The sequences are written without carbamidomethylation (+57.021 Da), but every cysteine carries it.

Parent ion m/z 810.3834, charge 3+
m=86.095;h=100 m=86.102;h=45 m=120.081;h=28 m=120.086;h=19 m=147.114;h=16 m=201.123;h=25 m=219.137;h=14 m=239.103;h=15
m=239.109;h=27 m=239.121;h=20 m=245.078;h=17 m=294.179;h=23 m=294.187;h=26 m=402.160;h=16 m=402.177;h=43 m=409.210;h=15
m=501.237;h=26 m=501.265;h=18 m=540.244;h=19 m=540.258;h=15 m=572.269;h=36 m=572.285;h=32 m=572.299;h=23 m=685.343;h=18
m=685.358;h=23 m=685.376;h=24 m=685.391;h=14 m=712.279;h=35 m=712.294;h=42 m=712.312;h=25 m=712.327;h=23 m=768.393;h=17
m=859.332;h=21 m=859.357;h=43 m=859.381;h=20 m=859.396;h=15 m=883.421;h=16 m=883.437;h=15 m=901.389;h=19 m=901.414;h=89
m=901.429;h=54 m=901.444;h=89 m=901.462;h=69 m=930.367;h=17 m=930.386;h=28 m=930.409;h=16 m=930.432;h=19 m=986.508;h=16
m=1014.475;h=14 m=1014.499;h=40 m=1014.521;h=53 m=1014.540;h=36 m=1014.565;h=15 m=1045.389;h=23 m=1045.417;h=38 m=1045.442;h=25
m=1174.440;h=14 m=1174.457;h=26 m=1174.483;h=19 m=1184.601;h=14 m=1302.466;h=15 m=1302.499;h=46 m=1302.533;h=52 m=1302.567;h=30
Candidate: THYVALTDILGAEDAFGDMDFK
Confidence in the match: very high
PTMs: none
Calculated monoisotopic mass: 2428.1257 Da
Backbone bonds with an ion: 16 of 21
Source protein: Polyribonucleotide nucleotidyltransferase (pnp, A0ABN8UVS2)
Species: Streptomyces globisporus
Measured neutral mass: 2428.128 Da
Peak assignments:
86.10 → immonium L/I
901.44 → b8
1014.52 → b9
1302.53 → y12
402.18 → b3
859.36 → y7
712.29 → y6
572.29 → b5
120.08 → immonium F
501.24 → b4
1045.44 → y9
685.36 → b6
294.18 → y2
540.24 → y4
1174.48 → y10
768.39 → b7-H2O
147.11 → y1
930.41 → y8
409.21 → y3
883.44 → b8-H2O
1014.48 → y19^2

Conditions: Taxonomy: Streptomyces globisporus. Streptomyces isolates from the rhizosphere of wild medicinal plants are screened for novel bioactive compounds, with shotgun proteomics used to support discovery and characterization. Isolates were grown in ISP-4 broth for three days and their intracellular proteins were profiled. Recorded for this sample: material: mycelium; setting: rhizosphere isolate of wild medicinal plants; medium: ISP-4 broth; time: 3 days growth; extract: intracellular proteins, tryptic digest. The peptides result from digestion with trypsin. The instrument used was TripleTOF 5600.